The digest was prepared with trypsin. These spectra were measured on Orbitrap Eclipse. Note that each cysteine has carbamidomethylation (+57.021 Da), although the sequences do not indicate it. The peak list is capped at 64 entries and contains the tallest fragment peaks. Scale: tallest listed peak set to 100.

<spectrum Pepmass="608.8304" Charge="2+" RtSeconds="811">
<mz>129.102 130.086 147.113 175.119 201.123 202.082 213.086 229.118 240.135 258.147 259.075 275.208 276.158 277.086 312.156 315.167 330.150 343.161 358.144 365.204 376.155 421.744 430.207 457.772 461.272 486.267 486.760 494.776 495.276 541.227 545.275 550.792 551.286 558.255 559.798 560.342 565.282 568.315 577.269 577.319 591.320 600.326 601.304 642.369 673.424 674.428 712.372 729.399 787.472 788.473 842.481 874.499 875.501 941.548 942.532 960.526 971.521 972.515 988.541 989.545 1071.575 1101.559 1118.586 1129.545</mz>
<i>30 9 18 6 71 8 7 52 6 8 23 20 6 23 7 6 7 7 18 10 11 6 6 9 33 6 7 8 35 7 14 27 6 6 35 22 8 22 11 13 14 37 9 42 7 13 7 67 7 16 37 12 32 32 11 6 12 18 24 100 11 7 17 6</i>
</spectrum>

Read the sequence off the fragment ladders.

With m/z 608.8304 and charge 2+, the precursor has a neutral mass of 1215.646 Da.

Starting from water plus a proton (19.018), the y series reads from the C-terminus:
y1 147.113: +128.095 = K
y2 275.208: +128.095 = K
y(n) 461.272: +186.064 = possibly W, or A + D, or E + G (order not shown)
y(n) 560.342: +99.070 = V
y(n) 673.424: +113.082 = L/I
y(n) 787.472: +114.048 = N
y(n) 874.499: +87.027 = S
y(n) 988.541: +114.042 = N
Taking the last y ion from MH+ leaves 228.11 = possibly D + L/I, or E + V, or M + P (order not shown)

b series, N-terminal residue first, counted from a proton (1.007):
b2 229.118: +228.111 = possibly D + L/I, or E + V, or M + P (order not shown)
b3 343.161: +114.043 = N

Sequence with mass gaps: {228.111}NSNLV{186.064}KK. Leu and Ile weigh the same, so both are written L.

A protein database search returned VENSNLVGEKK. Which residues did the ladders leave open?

Gap 228.111 -> VE (228.111)
Gap 186.064 -> GE (186.064)
The whole peptide comes to 1215.646 Da, against 1215.646 measured.

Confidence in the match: firm, 99%
Annotated peaks: 129.10 (y1-H2O); 130.09 (y1-NH3); 147.11 (y1); 201.12 (a2); 229.12 (b2); 275.21 (y2); 315.17 (a3); 343.16 (b3); 461.27 (y4); 494.78 (y9++); 560.34 (y5); 673.42 (y6); 787.47 (y7); 874.50 (y8); 971.52 (y9-NH3); 988.54 (y9)